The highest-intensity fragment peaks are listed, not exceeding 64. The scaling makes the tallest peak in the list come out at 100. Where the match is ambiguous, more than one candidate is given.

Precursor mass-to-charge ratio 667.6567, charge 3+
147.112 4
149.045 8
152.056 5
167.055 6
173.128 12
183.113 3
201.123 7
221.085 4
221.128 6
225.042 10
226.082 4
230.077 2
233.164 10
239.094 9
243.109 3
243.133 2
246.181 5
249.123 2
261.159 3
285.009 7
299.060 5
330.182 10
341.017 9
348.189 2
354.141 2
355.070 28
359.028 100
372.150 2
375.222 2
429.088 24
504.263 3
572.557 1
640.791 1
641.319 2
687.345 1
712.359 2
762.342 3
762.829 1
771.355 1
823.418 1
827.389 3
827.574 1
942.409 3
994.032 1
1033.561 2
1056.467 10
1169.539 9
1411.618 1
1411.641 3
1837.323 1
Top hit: VTFLENQLNS[+27.9949]DAHEEVK
Certainty: 0.90
Could also be: none found
Modified residues: formylation on S10
Monoisotopic mass: 1999.9487 Da
Precursor error: -0.2 ppm
Source protein: AMPK1_CBM domain-containing protein (CELE_F46H5.7, H2L049)
Protein positions: 281-297
Organism: Caenorhabditis elegans
Precursor neutral mass: 1999.948 Da
Residues the ladder does not order: V1-T2, L4-E5, N6-Q7
Fragment annotation: 147.112 [y1], 246.181 [y2], 375.222 [y3], 504.263 [y4], 641.319 [y5], 712.359 [y6], 827.389 [y7], 942.409 [y8], 1056.467 [y9], 1169.539 [y10], 1411.641 [y12], 201.123 [b2], 348.189 [b3], 640.791 [y11-NH3 2+], 183.113 [b2-H2O], 330.182 [b3-H2O], 173.128 [a2], 354.141 [internal ENQ-H2O], 372.150 [internal ENQ]

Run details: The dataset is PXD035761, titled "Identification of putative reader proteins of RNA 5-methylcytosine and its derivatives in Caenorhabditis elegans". This sample is of Caenorhabditis elegans origin. Experimental condition: material: whole worm lysate, RNA bait pulldown; time: gravid adult; medium: NGM plates with E. coli HB101. Proteolytic enzyme: trypsin. These spectra were measured on Q Exactive. Where isotope peaks gave a fragment's charge, it was converted to its singly charged m/z.